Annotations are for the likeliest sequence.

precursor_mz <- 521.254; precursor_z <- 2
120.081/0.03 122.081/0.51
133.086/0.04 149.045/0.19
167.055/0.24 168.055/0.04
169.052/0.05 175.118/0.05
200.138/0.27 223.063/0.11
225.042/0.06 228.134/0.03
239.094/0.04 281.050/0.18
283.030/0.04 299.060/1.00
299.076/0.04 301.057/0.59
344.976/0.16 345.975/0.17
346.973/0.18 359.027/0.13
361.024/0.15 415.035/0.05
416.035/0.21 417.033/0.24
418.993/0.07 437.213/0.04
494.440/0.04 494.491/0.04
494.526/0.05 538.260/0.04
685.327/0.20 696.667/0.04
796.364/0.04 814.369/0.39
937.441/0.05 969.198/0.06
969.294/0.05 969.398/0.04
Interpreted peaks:
m/z 175.118: y(1)
m/z 437.213: y(3)
m/z 538.260: y(4)
m/z 685.327: y(5)
m/z 814.369: y(6)
m/z 228.134: b(2)
m/z 796.364: y(6)-H2O
m/z 200.138: a(2)
m/z 120.081: Imm-F
Match: NIEFTFDR, very high
Modifications: none | Molecular formula: C47H68N12O15 | Share of listed intensity explained: 18% | Bond coverage: 5 of 7 | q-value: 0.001 | Source protein: Eukaryotic initiation factor 4E (SS50377_12448, V6LT79) | Protein positions: 89-96 | Species: Spironucleus salmonicida | Observed mass: 1040.493 Da | Order not fixed by the main ion series: N1-I2, F6-D7

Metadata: Species sampled: Spironucleus salmonicida. The peptides result from digestion with trypsin. The spectra were recorded on Orbitrap Fusion Lumos.